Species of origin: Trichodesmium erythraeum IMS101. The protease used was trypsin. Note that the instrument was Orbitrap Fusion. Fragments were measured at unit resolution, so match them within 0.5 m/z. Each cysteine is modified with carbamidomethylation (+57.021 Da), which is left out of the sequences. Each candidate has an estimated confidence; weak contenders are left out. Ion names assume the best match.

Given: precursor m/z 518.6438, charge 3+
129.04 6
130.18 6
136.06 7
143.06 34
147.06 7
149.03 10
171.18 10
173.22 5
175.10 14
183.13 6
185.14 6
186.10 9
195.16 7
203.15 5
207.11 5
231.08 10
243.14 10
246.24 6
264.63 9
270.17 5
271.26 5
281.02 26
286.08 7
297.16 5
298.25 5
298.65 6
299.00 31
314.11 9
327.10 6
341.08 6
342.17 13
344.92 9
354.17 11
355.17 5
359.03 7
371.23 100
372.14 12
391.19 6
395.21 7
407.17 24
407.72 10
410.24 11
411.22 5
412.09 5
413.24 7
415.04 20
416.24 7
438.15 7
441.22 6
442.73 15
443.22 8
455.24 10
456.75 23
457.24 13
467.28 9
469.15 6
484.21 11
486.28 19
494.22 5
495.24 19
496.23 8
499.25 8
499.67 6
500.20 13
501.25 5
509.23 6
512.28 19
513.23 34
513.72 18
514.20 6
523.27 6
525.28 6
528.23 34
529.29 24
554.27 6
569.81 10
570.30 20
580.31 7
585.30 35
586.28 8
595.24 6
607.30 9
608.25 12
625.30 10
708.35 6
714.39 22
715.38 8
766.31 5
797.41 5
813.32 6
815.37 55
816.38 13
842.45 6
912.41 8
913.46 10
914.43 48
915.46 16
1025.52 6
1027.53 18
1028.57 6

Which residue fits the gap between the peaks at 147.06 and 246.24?
The gap comes to 99.18. The residue that fits is valine (V), residue mass 99.07.

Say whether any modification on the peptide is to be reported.
No, none.

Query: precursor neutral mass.
Using (m/z − 1.00728) × 3, the mass is 1552.910 Da.

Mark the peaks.
147.06 y1 +K
246.24 y2 +V
371.23 y7^2+
913.46 y9 +GD
391.19 b3 +RYA
528.23 b4 +H
264.63 b4^2+
813.32 b7 +IGD
407.17 b7^2+
912.41 b8 +V
456.75 b8^2+
1025.52 b9 +I
570.30 b10^2+ +I
513.72 y10^2+ or b9^2+
136.06 immonium Y

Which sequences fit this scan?
RYAHIGDVIIAVVK, probability 99%